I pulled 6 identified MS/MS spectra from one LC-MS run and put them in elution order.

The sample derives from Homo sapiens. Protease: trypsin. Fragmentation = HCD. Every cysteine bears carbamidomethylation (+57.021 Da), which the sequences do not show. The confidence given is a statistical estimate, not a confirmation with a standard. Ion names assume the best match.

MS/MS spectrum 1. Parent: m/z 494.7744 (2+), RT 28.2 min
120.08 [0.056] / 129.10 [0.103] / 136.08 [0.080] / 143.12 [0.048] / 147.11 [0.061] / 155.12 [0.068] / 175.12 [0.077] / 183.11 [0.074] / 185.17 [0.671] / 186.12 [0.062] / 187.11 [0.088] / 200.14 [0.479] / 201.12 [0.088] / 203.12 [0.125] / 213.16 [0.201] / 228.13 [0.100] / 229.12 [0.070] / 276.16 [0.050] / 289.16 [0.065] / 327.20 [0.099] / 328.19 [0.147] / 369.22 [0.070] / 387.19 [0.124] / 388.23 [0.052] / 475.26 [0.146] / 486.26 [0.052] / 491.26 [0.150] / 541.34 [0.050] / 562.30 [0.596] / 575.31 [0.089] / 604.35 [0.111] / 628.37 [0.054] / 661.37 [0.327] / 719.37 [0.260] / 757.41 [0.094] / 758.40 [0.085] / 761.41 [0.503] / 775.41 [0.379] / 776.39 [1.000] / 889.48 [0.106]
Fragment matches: y_1 +R at 175.12, y_3 +GG at 289.16, y_4 +V at 388.23, y_5 +S at 475.26, y_6 +S at 562.30, y_7 +V at 661.37, y_8 +N[Deamidated] at 776.39, y_9 +I at 889.48, b_2 +VI at 213.16, b_3 +N[Deamidated] at 328.19, b_8 at 757.41, a_2 at 185.17, precursor-17^2 at 486.26, internal VS at 187.11, internal IN[Deamidated]-28 at 201.12, internal IN[Deamidated] at 229.12
Rank 1: VIN[Deamidated]VSSVGGR [99%]
Stretches of unproven order: none

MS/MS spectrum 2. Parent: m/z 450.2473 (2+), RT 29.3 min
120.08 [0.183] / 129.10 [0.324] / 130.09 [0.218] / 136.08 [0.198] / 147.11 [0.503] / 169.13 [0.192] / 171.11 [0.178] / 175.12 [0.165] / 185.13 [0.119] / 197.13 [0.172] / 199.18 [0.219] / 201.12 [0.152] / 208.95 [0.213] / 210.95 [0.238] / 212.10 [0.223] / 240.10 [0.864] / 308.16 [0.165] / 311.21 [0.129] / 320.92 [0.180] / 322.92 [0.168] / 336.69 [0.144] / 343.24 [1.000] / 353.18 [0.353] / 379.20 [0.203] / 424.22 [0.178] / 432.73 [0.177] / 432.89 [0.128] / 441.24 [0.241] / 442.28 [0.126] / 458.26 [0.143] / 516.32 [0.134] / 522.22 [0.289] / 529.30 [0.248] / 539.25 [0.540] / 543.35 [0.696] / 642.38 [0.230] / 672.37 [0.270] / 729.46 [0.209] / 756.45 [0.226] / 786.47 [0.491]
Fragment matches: y_1 +K at 147.11, y_3 +PV at 343.24, y_4 +D at 458.26, y_5 +A at 529.30, y_6 +L at 642.38, y_1-18 at 129.10, y_1-17 at 130.09, b_2-18 at 240.10, b_3-18 at 353.18, b_4-18 at 424.22, b_5-18 at 539.25, precursor-18^2 at 441.24, internal PV-28 at 169.13, internal LA at 185.13, internal PV at 197.13
Rank 1: [Acetyl]-TNLADPVK [99%]
Stretches of unproven order: T1-N2, P6-V7

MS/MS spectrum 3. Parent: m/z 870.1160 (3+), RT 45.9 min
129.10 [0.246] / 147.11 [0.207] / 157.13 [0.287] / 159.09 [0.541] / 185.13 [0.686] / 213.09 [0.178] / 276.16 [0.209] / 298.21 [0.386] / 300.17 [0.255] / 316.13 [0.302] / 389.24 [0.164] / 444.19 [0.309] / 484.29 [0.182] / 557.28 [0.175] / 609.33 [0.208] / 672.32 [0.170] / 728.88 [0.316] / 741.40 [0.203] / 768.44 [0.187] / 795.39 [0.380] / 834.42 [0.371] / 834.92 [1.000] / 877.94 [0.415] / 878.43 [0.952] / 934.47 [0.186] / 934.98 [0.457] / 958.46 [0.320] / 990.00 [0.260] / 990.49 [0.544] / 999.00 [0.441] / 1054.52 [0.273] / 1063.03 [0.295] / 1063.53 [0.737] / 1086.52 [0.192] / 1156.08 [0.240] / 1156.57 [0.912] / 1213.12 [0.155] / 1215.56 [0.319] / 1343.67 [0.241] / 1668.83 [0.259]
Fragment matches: y_1 +K at 147.11, y_2 +E at 276.16, y_3 +I at 389.24, y_5 +GY at 609.33, y_7 +GE at 795.39, y_8 +Y at 958.46, y_9 +Q at 1086.52, y_14^2 at 834.42, y_15^2 +S at 877.94, y_18^2 +EQL at 1063.03, y_19^2 +W at 1156.08, b_2 +LA at 185.13, b_3 +I at 298.21, b_4 +W at 484.29, b_6 +EQ at 741.40, y_1-18 at 129.10, y_17-17^2 at 990.00, y_18-17^2 at 1054.52, a_2 at 157.13, internal PD at 213.09, internal IW at 300.17, internal WE at 316.13, internal WEQ at 444.19, internal IWEQ at 557.28, immonium W at 159.09, y_17-17^2 13C at 990.49, y_18^2 13C at 1063.53
Rank 1: LAIWEQLSPDIKQQYGEGYIEK [98%]
Stretches of unproven order: L1-A2, E5-Q6, P9-Q13, G16-E17, G18-Y19

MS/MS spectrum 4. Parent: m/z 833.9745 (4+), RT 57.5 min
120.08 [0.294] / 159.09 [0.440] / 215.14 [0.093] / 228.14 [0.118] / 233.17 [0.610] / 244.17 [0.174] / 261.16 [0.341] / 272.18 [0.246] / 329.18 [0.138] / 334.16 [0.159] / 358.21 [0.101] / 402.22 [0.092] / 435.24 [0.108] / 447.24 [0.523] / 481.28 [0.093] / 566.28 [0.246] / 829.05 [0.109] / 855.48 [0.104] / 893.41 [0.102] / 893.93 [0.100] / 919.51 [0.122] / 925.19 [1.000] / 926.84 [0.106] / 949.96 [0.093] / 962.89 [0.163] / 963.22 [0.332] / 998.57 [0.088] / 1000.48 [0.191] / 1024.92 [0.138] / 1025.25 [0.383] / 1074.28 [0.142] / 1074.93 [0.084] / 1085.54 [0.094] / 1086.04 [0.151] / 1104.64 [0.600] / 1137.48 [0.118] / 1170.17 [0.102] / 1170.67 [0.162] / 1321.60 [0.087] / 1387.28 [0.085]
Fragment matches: y_2 +PK at 244.17, y_3 +N at 358.21, y_9 at 998.57, y_20^2 at 1104.64, y_21^2 +M at 1170.17, y_25^2 at 1387.28, y_25^3 at 925.19, y_26^3 +I at 962.89, y_27^3 +W at 1024.92, b_2 +IF at 261.16, b_3 +W at 447.24, a_2 at 233.17, internal KAE at 329.18, internal FW at 334.16, internal PLSH at 435.24, internal PAALQ at 481.28, internal PLSHM at 566.28, immonium F at 120.08, immonium W at 159.09, y_26^3 13C at 963.22, y_27^3 13C at 1025.25, y_21^2 13C at 1170.67
Rank 1: IFWIPLSHMPAALQDFLLLKQKAELANPK [90%]
Stretches of unproven order: I1-F2, P5-H8, P10-K20, Q21-A26, P28-K29

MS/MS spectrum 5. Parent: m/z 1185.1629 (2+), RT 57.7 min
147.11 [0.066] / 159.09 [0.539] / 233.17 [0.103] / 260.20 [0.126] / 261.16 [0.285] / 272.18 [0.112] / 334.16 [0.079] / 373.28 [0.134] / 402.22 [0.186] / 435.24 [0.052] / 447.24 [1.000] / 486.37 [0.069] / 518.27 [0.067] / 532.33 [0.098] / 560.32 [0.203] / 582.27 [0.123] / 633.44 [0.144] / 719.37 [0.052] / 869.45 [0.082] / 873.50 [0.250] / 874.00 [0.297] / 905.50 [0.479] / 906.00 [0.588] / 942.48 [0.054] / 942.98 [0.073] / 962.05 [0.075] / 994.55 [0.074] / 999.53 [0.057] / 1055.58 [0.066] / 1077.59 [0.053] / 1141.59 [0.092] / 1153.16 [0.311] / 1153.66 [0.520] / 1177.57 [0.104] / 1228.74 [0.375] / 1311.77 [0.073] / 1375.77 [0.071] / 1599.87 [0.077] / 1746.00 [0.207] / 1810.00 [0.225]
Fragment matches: y_1 +K at 147.11, y_2 +L at 260.20, y_3 +L at 373.28, y_4 +L at 486.37, y_5 +F at 633.44, y_11 at 1228.74, y_12 +M[Oxidation] at 1375.77, y_14 +SH at 1599.87, y_16 +PL at 1810.00, y_16^2 at 905.50, y_17^2 +I at 962.05, b_2 +IF at 261.16, b_3 +W at 447.24, b_4 +I at 560.32, b_8 at 994.55, b_9 +M[Oxidation] at 1141.59, b_16^2 at 942.48, y_12-64 at 1311.77, y_16-64 at 1746.00, y_16-64^2 at 873.50, b_9-64 at 1077.59, a_2 at 233.17, a_4 at 532.33, precursor-64^2 at 1153.16, internal FW at 334.16, internal PLSH at 435.24, internal PLSHM[Oxidation] at 582.27, immonium W at 159.09, y_16-64^2 13C at 874.00, y_16^2 13C at 906.00, b_16^2 13C at 942.98, precursor-64^2 13C at 1153.66
Rank 1: IFWIPLSHM[Oxidation]PAALQDFLLLK [99%]
Stretches of unproven order: I1-F2, P5-L6, S7-H8, P10-D15

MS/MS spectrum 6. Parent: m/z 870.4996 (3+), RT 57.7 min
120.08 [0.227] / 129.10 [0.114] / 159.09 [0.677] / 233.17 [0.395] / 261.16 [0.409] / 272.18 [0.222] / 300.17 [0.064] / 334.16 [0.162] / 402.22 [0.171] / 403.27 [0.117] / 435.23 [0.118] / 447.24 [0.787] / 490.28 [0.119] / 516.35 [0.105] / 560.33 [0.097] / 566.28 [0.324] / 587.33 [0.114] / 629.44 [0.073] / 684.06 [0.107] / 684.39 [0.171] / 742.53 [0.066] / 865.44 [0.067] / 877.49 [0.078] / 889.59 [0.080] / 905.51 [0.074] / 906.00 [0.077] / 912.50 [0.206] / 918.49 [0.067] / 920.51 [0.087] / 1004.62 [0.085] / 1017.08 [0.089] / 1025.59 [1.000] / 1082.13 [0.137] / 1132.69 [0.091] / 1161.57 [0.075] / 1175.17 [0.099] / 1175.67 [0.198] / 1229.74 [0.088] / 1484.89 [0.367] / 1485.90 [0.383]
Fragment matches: y_3 +KQK at 403.27, y_4 +L at 516.35, y_5 +L at 629.44, y_6 +L at 742.53, y_7 +F at 889.59, y_8 +D at 1004.62, y_9 +Q at 1132.69, y_13 at 1484.89, y_16^2 +SHM at 920.51, y_18^2 +PL at 1025.59, y_19^2 +I at 1082.13, y_20^2 +W at 1175.17, b_2 +IF at 261.16, b_3 +W at 447.24, b_4 +I at 560.33, y_1-18 at 129.10, y_18-17^2 at 1017.08, a_2 at 233.17, internal WI-28 at 272.18, internal WI at 300.17, internal FW at 334.16, internal PLSH at 435.23, internal PLSHM at 566.28, immonium F at 120.08, immonium W at 159.09, y_20^2 13C at 1175.67, y_13 13C at 1485.90
Rank 1: IFWIPLSHMPAALQDFLLLKQK [99%]
Stretches of unproven order: I1-F2, P5-L6, S7-M9, P10-L13, K20-K22